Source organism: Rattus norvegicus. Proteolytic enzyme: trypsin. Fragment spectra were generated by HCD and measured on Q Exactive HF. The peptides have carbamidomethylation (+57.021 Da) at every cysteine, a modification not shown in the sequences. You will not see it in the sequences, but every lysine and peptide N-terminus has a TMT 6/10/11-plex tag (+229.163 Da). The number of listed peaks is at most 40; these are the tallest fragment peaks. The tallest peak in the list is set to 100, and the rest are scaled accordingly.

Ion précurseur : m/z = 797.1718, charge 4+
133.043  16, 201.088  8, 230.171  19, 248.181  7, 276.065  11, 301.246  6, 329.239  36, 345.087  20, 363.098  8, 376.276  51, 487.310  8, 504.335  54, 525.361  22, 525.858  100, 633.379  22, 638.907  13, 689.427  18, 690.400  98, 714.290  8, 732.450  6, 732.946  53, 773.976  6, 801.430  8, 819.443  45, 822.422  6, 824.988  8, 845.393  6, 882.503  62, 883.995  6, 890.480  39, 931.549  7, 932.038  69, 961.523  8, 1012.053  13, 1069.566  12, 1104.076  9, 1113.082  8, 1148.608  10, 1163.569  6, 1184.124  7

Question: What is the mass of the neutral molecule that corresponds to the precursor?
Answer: A neutral mass of 3184.658 Da follows from (m/z − 1.00728) × 4.

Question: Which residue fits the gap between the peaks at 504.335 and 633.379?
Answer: With a residue mass of 129.043, glutamate (E) matches the gap of 129.044.

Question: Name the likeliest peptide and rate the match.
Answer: VPVPAKPETSPSDVCDSAAEGEQK
ID confidence: very strong, 99%

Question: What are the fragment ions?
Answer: b6++ at 525.858 | y4 at 690.400 | b14++ at 932.038 | b13++ at 882.503 | y2 at 504.335 | b10++ at 732.946 | y1 at 376.276 | y5 at 819.443 | y6 at 890.480 | b1 at 329.239 | b3 at 525.361 | y3 at 633.379 | int CDS-H2O at 345.087 | cleaved tag at 230.171 | b9++ at 689.427 | immonium C(cam) at 133.043 | b8++ at 638.907 | b15++ at 1012.053 | b16++ at 1069.566 | int CD at 276.065 | b18++ at 1148.608 | b17-H2O++ at 1104.076 | int AE at 201.088 | y7 at 961.523 | b12++ at 824.988 | y2-NH3 at 487.310 | y5-H2O at 801.430 | int CDS at 363.098 | b17++ at 1113.082 | b19++ at 1184.124 | y9 at 1163.569 | a1 at 301.246